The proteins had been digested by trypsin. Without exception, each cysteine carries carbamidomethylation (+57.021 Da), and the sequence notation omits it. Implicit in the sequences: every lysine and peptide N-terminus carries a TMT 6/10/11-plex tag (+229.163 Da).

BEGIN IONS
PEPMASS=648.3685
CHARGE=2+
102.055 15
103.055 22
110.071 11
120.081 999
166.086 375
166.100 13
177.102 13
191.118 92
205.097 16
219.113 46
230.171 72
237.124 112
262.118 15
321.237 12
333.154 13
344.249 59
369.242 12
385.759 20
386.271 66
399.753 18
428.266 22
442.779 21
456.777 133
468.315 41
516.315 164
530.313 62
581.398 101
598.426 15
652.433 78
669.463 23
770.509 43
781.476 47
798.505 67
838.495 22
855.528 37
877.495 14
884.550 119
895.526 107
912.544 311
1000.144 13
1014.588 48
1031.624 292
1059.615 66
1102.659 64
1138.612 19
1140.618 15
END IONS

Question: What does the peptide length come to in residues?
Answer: It contains 10 residues.

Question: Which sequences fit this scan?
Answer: RVLAEGGFAF - almost certain

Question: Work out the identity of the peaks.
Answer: 102.055 is E immonium; 120.081 is F immonium; 166.086 is y1; 177.102 is internal GF-CO; 205.097 is internal GF; 219.113 is y2-H2O; 230.171 is tag ion; 237.124 is y2; 262.118 is internal GGF; 333.154 is internal GGFA; 386.271 is b1; 399.753 is b5 2+; 428.266 is b6 2+; 456.777 is b7 2+; 468.315 is b2-NH3; 530.313 is b8 2+; 581.398 is b3-NH3; 598.426 is b3; 652.433 is b4-NH3; 669.463 is b4; 770.509 is a5; 781.476 is b5-NH3; 798.505 is b5; 838.495 is b6-NH3; 855.528 is b6; 884.550 is a7; 895.526 is b7-NH3; 912.544 is b7; 1031.624 is a8; 1059.615 is b8

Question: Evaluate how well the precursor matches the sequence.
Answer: Expected m/z 648.3691; deviation -0.9 ppm.

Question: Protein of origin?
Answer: Cyclin-G-associated kinase (GAK, O14976), residues 44 to 53.

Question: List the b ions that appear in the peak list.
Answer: b1, b3, b4, b5, b6, b7 and b8.

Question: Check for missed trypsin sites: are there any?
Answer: Number missed: 1, directly after R1.